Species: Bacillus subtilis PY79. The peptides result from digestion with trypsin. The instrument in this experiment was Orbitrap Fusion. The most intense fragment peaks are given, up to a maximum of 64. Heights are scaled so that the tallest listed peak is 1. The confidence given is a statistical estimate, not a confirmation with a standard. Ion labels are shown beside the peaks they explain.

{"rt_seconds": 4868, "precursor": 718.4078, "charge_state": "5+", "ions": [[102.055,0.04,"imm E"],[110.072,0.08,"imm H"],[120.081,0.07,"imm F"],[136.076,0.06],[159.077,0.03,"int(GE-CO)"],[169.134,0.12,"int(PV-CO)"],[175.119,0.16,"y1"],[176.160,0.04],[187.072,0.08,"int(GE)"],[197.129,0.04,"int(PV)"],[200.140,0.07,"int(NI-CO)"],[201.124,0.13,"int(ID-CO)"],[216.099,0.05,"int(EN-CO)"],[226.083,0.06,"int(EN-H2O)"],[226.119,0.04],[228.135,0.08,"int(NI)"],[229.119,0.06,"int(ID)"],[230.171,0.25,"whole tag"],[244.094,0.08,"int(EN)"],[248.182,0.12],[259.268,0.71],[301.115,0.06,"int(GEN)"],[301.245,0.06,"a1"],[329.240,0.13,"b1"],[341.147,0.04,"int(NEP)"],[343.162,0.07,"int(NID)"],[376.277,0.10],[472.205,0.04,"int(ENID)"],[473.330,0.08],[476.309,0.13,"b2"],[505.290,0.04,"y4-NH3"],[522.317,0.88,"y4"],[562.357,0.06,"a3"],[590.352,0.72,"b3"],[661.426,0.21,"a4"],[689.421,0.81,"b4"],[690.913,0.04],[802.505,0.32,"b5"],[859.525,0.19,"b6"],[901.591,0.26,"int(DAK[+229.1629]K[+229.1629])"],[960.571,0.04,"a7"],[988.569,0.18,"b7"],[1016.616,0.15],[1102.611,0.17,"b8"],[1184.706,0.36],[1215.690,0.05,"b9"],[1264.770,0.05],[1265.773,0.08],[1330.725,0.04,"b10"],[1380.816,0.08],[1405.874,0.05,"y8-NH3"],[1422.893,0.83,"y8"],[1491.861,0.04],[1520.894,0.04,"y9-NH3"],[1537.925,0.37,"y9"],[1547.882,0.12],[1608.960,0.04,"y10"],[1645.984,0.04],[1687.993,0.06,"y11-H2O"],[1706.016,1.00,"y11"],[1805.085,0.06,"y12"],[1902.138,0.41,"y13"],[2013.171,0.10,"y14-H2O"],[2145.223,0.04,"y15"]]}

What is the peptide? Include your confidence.
[+229.1629]-VFNVLGENIDLNEPVPADAK[+229.1629]K[+229.1629]DPIHR
Confidence in the match: very high

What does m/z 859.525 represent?
m/z 859.525: b6, the first 6 residues (VFNVLG), charge 1+.

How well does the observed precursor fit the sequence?
Calculated m/z: 718.4089; error: -1.5 ppm.

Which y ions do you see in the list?
y1, y4, y8, y9, y10, y11, y12, y13 and y15.

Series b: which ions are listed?
b1, b2, b3, b4, b5, b6, b7, b8, b9 and b10.